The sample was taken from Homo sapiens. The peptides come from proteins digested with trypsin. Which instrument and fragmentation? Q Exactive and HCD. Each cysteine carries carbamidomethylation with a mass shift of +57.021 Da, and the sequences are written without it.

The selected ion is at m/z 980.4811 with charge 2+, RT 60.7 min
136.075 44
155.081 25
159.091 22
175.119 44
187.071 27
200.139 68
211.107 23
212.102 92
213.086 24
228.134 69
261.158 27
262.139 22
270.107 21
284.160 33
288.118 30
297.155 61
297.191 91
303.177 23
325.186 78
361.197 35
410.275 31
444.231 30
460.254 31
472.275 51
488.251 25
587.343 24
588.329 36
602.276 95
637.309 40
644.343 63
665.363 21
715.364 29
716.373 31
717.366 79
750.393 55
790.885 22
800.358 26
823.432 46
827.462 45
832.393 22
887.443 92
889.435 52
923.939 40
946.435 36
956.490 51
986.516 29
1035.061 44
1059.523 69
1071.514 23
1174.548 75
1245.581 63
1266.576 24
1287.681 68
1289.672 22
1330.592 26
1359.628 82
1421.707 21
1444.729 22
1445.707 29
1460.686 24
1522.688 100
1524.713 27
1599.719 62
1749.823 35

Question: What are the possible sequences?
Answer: IPGGIYNADLNDEWVQR
Match confidence: secure
Lower-ranked matches: none found

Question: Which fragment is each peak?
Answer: y1 +R 175.119, y2 +Q 303.177, y4 +WV 588.329, y5 +E 717.366, y6 +D 832.393, y7 +N 946.435, y8 +L 1059.523, y9 +D 1174.548, y10 +A 1245.581, y11 +N 1359.628, y12 +Y 1522.688, y15 +GGI 1749.823, y16^2 +P 923.939, b4 325.186, a4 297.191, int(PGG) 212.102, int(GGI) 228.134, int(PGGIY) 488.251, imm(Y) 136.075, imm(W) 159.091

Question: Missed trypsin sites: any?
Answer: None present.

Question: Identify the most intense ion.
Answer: Identity of m/z 1522.688: y12 - the last 12 residues (YNADLNDEWVQR), charge 1+.

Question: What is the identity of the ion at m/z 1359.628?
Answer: You are looking at y11 at m/z 1359.628, which corresponds to the last 11 residues (NADLNDEWVQR), charge 1+.

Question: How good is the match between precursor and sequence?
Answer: The calculated m/z comes out at 980.4816, for an error of -0.5 ppm.